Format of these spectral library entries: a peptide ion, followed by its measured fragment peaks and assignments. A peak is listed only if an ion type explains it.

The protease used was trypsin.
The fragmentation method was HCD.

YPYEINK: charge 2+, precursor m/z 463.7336
mass=129.1021;height=36 <y1-H2O>
mass=130.0860;height=11 <y1-NH3>
mass=136.0751;height=100 <Imm-Y>
mass=147.1128;height=21 <y1>
mass=233.1291;height=24 <a2>
mass=261.1233;height=11 <b2>
mass=261.1554;height=16 <y2>
mass=293.1132;height=19 <int. YE>
mass=374.2378;height=13 <y3>
mass=382.2041;height=28 <y6++>
mass=390.1653;height=13 <int. PYE>
mass=485.2713;height=8 <y4-H2O>
mass=503.2823;height=14 <y4>
mass=666.3447;height=29 <y5>
mass=763.4001;height=11 <y6>
Confidence: 99%